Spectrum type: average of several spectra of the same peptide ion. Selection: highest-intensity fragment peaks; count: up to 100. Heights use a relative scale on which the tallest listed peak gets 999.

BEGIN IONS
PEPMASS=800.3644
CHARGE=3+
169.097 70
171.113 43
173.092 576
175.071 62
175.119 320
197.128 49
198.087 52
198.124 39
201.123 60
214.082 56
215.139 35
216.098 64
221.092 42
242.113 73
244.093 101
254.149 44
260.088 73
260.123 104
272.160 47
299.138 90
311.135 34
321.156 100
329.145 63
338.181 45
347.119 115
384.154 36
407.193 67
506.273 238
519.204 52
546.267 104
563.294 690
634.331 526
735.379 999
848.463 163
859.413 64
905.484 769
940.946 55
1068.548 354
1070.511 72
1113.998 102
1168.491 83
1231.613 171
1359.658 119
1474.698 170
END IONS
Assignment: TASSGDYN[+0.9840]KN[+0.9840]QYYGITAGPAYR
Chance of being right: 0.99
Calculated mass: 2398.0713 Da; Organism: Escherichia coli; Order not fixed by the main ion series: T1-A2, S4-D6, N8-K9, P19-A20
Matched peaks:
mz,ion
169.097,PA internal
171.113,GI internal
173.092,b2
175.071,SS internal
175.119,y1
197.128,IT-H2O internal
215.139,IT internal
216.098,N[+0.9840]Q-CO internal
221.092,YG internal
242.113,b3-H2O
244.093,N[+0.9840]Q internal
254.149,GIT-H2O internal
260.088,SGD internal
260.123,b3
272.160,GIT internal
321.156,y2-NH3
329.145,b4-H2O
338.181,y2
347.119,SSGD internal
384.154,YYG internal
407.193,YN[+0.9840]K internal
506.273,y4
519.204,b6
546.267,y5-NH3
563.294,y5
634.331,y6
735.379,y7
848.463,y8
859.413,y15^2+
905.484,y9
940.946,y16^2+
1068.548,y10
1113.998,y20^2+
1231.613,y11
1359.658,y12
1474.698,y13

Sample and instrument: The sample was prepared from Escherichia coli. Fragmentation used: HCD.